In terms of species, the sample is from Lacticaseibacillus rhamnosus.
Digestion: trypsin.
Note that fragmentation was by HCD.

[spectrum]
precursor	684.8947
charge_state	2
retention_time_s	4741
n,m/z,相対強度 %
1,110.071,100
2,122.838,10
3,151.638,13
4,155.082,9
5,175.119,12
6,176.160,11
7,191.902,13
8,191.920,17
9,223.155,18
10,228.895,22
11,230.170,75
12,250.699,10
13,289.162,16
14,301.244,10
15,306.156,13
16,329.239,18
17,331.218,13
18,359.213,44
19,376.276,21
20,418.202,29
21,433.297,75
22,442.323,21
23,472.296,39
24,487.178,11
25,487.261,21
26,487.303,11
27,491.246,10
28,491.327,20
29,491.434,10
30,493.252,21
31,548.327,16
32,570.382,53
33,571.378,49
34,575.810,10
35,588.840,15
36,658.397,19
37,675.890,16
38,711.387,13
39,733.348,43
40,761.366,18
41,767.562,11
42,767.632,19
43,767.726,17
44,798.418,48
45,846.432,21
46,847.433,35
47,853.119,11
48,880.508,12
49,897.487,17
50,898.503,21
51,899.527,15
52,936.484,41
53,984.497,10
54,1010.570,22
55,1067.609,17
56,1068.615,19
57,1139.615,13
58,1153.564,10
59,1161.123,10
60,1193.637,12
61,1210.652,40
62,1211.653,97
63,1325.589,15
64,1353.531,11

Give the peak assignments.
| m/z | ion |
|---|---|
| 230.170 | whole tag |
| 331.218 | a1 |
| 359.213 | b1 |
| 376.276 | y1 |
| 433.297 | y2 |
| 472.296 | b2 |
| 548.327 | y3 |
| 658.397 | b4 |
| 675.890 | precursor-H2O^2 |
| 711.387 | y4 |
| 798.418 | y5 |
| 897.487 | y6 |
| 936.484 | b6 |
| 1010.570 | y7 |

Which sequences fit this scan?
{"[+229.1629]-ELVSYDGK[+229.1629]": "99%"}

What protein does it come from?
Tagatose 1,6-diphosphate aldolase (lacD, A0A0E3CNA6), residues 165 to 172.

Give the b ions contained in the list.
b1, b2, b4 and b6.

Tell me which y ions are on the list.
y1, y2, y3, y4, y5, y6 and y7.